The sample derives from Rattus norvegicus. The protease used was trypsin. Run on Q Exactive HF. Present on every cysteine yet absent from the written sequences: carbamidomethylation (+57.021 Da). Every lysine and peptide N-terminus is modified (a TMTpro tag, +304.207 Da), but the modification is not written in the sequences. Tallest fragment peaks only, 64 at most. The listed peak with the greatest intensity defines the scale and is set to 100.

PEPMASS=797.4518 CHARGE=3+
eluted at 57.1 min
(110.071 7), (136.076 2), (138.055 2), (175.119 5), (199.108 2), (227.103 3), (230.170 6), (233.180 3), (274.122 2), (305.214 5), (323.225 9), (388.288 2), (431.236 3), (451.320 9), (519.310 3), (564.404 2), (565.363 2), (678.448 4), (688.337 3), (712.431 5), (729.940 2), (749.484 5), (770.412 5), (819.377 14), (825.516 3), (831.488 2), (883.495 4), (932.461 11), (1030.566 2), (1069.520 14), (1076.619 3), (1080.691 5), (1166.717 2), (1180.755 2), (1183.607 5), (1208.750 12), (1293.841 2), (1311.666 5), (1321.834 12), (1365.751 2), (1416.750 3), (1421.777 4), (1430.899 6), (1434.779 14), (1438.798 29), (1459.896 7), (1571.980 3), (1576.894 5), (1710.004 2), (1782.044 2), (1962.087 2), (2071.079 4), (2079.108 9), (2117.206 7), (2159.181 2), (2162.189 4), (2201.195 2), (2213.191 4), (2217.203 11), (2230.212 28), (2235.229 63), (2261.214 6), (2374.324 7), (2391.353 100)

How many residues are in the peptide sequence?
Its length is 14 residues.

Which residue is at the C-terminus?
Residue: arginine (R).

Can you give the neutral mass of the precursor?
Result 2389.334 Da; calc: (m/z − 1.00728) × 3.

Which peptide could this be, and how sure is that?
* TKLEQLHIMQEQQR | 0.99

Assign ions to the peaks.
110.071,imm. H
175.119,y1
305.214,intact tag
431.236,y3
688.337,y5
819.377,y6
932.461,y7
1069.520,y8
1080.691,b4
1180.755,a5
1208.750,b5
1293.841,a6
1321.834,b6
1571.980,b8
Looks chimeric with: VDNHLFNK (2+, m/z 797.96): y1 451.320, b2 519.310, y2 565.363, y3 712.431, b4 770.412, y4 825.516, b5 883.495, b6 1030.566, y6 1076.619